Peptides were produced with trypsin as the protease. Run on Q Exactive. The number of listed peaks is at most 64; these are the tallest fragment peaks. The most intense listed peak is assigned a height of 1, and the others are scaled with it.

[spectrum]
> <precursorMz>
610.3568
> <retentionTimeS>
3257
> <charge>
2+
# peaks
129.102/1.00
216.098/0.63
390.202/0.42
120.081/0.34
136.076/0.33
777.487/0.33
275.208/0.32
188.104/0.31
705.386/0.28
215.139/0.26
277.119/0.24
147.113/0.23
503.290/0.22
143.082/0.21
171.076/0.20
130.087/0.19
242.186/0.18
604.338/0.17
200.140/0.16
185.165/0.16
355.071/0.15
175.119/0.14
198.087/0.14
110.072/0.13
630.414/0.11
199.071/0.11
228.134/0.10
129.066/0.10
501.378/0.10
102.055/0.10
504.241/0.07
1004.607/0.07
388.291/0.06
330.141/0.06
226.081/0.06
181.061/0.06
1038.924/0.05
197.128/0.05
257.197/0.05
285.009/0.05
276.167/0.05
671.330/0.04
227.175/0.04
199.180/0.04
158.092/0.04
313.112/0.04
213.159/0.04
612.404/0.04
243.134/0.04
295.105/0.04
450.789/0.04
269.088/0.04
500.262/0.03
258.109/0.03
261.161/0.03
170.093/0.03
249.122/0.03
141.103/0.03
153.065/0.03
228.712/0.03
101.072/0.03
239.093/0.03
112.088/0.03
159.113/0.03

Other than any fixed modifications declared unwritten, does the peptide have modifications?
Negative.

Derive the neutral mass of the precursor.
First m/z − 1.00728, then × 2: 1218.699 Da.

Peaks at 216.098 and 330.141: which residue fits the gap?
Measured gap 114.043 versus residue mass 114.043: a match to asparagine (N).

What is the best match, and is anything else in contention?
NTNIFELLKK [0.99]

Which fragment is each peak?
129.10 y1-H2O, 216.10 b2, 390.20 int IFE, 120.08 Imm-F, 777.49 y6, 275.21 y2, 188.10 a2, 147.11 y1, 503.29 int IFEL, 130.09 y1-NH3, 198.09 b2-H2O, 630.41 y5, 199.07 b2-NH3, 501.38 y4, 102.06 Imm-E, 1004.61 y8, 388.29 y3, 330.14 b3, 257.20 y2-H2O, 313.11 b3-NH3, 612.40 y5-H2O

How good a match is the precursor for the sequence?
m/z (calc) = 610.3559; error = +1.5 ppm.

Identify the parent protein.
Peptidase, S41 family (TPHV1_300007, A0A0B7H0A6, Treponema phagedenis), residues 462 to 471 (other genes whose proteins hold it: 1).